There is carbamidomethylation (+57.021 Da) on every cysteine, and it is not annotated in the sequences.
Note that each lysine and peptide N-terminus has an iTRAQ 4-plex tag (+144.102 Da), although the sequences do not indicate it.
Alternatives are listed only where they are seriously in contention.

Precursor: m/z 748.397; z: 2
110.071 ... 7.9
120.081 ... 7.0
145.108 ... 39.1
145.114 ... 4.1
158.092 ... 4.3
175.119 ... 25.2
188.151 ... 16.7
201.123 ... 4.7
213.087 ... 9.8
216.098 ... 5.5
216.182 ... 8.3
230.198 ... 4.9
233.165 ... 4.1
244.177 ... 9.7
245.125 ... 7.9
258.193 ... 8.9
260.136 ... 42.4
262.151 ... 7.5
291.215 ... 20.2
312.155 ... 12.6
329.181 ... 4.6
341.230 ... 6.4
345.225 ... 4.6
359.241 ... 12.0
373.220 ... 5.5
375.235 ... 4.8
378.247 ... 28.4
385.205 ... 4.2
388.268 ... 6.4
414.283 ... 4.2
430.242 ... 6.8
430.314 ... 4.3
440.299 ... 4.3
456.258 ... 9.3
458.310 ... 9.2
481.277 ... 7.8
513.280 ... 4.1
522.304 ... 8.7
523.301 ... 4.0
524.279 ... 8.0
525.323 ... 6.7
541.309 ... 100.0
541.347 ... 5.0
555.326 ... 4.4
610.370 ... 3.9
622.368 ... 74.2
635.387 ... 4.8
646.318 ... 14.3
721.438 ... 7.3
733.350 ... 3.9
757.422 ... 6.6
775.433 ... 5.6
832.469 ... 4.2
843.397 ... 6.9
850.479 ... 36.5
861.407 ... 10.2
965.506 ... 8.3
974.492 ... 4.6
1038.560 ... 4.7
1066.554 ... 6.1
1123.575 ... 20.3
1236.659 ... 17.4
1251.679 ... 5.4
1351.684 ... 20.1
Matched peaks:
120.081,imm(F)
145.108,tag ion
158.092,y1-NH3
175.119,y1
245.125,y2-NH3
260.136,b1
262.151,y2
329.181,int SQI
345.225,a2
373.220,b2
375.235,y3
430.242,b3
513.280,b4-H2O
522.304,y4
635.387,y5
646.318,b5
733.350,b6
832.469,y7-H2O
843.397,b7-H2O
850.479,y7
861.407,b7
965.506,y8
974.492,b8
1066.554,y9
1123.575,y10
1236.659,y11
Hits:
1. DLGTDSQIFISR [99%]
Modified residues: only the fixed ones
Intensity explained: 40%
Neutral mass: 1494.779 Da

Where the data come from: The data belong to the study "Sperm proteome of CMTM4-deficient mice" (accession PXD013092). Taxon: Mus musculus. The sample: material: sperm; itraq mix: Cmtm4 knockout and wild type. Enzyme: trypsin. Data were collected on Q Exactive.